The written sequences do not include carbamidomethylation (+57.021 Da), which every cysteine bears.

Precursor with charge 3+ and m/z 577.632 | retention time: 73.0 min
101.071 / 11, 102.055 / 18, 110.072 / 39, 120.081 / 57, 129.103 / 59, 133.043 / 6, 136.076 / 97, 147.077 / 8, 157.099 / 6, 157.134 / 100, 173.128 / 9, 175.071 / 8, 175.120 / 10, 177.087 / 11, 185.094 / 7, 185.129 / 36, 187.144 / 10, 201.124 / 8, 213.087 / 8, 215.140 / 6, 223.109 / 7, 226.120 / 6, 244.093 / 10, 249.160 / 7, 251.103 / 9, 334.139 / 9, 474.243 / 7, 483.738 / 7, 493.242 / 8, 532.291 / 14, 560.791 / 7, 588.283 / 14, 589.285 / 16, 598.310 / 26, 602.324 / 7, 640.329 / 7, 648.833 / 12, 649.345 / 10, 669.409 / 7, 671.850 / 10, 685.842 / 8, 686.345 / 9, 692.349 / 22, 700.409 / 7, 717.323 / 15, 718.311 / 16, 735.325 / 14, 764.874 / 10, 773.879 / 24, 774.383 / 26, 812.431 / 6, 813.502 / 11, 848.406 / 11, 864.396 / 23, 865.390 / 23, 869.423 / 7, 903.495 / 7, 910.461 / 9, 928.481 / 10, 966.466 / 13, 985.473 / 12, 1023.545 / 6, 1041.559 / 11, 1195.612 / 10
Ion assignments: 177.087 y(2) +TG | 735.325 y(6) | 985.473 y(8) +HI | 493.242 y(8)^2 | 1195.612 y(10) +PI | 598.310 y(10)^2 | 648.833 y(11)^2 +T | 692.349 y(12)^2 +S | 773.879 y(13)^2 +Y | 185.129 b(2) +AL | 717.323 y(6)-18 | 718.311 y(6)-17 | 764.874 y(13)-18^2 | 640.329 b(11)-18^2 | 157.134 a(2) | 223.109 int YS-28 | 251.103 int YS | 102.055 imm(E) | 110.072 imm(H) | 136.076 imm(Y) | 774.383 y(13)^2 iso1
Leading candidate: ALYSTPIHIWDKETG
How sure: 99%
Alternatives: none
Modified residues: none | Chemical formula: C80H119N19O24 | Monoisotopic mass: 1729.8675 Da | Intensity explained: 51% | Bond coverage: 7 of 14 | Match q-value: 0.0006 | Cleavage: one end was not made by the enzyme | Order not fixed by the main ion series: A1-L2, P6-I7, H8-I9, W10-E13, T14-G15

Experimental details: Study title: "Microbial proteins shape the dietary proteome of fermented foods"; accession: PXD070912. Experimental condition: material: tempeh; extract: SDS lysate, S-Trap tryptic peptides. Protein cleavage by trypsin. Instrument: Orbitrap Exploris 480; fragmentation: HCD.